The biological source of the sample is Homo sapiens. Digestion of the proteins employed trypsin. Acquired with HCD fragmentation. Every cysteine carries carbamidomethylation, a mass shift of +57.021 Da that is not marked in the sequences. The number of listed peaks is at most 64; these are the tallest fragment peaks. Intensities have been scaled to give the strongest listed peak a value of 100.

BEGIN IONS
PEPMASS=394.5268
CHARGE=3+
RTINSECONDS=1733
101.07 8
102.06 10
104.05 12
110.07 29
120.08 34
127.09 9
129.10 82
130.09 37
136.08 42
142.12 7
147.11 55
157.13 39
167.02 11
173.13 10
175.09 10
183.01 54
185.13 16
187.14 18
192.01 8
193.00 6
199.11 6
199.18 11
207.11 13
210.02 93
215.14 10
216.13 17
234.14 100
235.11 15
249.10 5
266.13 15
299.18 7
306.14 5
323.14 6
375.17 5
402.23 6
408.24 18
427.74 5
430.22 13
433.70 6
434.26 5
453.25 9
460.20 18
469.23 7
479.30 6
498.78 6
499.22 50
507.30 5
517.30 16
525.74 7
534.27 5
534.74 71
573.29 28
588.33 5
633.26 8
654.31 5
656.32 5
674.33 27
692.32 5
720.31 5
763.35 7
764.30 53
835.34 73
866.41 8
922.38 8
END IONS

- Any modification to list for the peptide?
  Yes, record deamidation on N8.

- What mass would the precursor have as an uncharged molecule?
  First m/z − 1.00728, then × 3: 1180.559 Da.

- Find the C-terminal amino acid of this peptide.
  K (lysine).

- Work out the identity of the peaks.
  imm. E 102.06 | imm. M 104.05 | y1-H2O+ 129.10 | y1-NH3+ 130.09 | y1+ 147.11 | a2+ 157.13 | y3++ 175.09 | b2+ 185.13 | y2-H2O+ 216.13 | y2+ 234.14 | y7++ 433.70 | y8++ 499.22 | y9-H2O++ 525.74 | y9++ 534.74 | y7+ 866.41

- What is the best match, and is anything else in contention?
  1. LAMTREMN(deam)SK (0.95)

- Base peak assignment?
  At m/z 234.14 the ion is y2+, which denotes the last 2 residues (SK), charge 1+.

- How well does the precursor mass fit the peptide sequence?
  The computed m/z is 394.5266; the error is therefore +0.5 ppm.